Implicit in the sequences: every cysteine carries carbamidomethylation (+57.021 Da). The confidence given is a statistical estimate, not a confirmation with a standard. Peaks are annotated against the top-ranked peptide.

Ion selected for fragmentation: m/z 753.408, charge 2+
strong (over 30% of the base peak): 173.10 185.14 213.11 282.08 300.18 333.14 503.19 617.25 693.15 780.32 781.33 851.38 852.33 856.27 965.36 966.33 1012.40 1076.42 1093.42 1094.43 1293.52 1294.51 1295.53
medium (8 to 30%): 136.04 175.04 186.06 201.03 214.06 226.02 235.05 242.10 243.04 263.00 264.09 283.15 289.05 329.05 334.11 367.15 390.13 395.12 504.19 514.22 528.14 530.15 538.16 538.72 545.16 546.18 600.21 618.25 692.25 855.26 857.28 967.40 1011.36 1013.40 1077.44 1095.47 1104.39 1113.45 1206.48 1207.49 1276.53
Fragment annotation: 136.04 immonium Y, 175.04 y1, 185.14 a2, 213.11 b2, 282.08 b3-H2O, 289.05 y2, 300.18 b3, 390.13 y3, 395.12 b4-H2O, 503.19 y4, 504.19 y4 isotope, 600.21 y5-NH3, 617.25 y5, 618.25 y5 isotope, 780.32 y6, 781.33 y6 isotope, 851.38 y7, 965.36 y8, 1093.42 y9, 1206.48 y10, 1276.53 y11-NH3, 1293.52 y11
Best candidate: IVSIQNAYNLTNR, 99%
Formula: C65H108N20O21 | Intensity explained: 45% | Bond coverage: 11 of 12 | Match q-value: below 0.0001 | Species: Trichodesmium erythraeum | Order not fixed by the main ion series: I1-V2

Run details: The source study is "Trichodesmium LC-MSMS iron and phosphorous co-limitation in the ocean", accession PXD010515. Species of origin: Trichodesmium erythraeum IMS101. Recorded for this sample: strain: IMS101. The digesting enzyme was trypsin. Instrument | Orbitrap Fusion. MS2 resolution: low (0.5 m/z tolerance).